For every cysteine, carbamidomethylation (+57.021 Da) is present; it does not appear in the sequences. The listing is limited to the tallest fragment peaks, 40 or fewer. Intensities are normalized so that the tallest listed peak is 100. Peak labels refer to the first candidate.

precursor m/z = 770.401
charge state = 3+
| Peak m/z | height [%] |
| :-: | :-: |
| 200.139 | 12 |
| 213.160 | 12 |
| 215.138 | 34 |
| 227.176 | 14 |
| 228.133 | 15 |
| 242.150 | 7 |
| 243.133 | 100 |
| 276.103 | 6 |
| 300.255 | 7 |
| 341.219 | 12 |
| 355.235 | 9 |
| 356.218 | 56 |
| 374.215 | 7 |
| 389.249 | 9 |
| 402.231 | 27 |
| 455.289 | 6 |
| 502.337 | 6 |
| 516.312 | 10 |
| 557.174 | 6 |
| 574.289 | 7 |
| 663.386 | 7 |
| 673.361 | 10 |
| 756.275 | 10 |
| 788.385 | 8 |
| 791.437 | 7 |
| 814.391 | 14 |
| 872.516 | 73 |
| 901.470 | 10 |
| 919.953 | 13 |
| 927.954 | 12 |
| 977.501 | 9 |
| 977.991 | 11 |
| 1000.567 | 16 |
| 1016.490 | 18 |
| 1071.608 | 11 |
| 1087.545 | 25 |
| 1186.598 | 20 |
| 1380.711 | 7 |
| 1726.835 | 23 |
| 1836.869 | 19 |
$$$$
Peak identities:
y3: 389.249
y4: 502.337
y8: 872.516
y9: 1000.567
y10: 1071.608
y13: 1380.711
y15++: 814.391
y16: 1726.835
y17++: 927.954
y18++: 977.501
b2: 243.133
b3: 356.218
b4: 455.289
y17-H2O: 1836.869
a2: 215.138
internal-VQ-CO: 200.139
internal-LV: 213.160
internal-VQ: 228.133
internal-LVQ: 341.219
Ranking:
1) LELVQVSCGDHAQPTATITIR | high, 99%
PTMs: only the fixed ones
Chemical formula: C98H165N29O33S
Share of listed intensity explained: 65%
Protein: 2-isopropylmalate synthase (leuA, B1XLQ9)
Order not shown by the fragments: L1-E2, S7-C8, G9-H11, P14-T17, T19-R21

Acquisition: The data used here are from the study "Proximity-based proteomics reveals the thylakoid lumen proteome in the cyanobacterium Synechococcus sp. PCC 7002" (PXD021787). Species in the dataset: Synechococcus sp. and Picosynechococcus sp. PCC 7002. Sample details: strain: PCC 7002; material: cells; medium: A+ medium, 37 °C, continuous light; treatment: biotin-phenol 2.5 mM 30 min then H2O2 10 mM 1 min (APEX2 labelling); extract: streptavidin enrichment of biotinylated proteins, on-bead trypsin digest. Proteolysis was carried out with trypsin. The mass spectrometer used for acquisition was Q Exactive HF-X. Charge deconvolution was applied to those fragments whose charge was readable.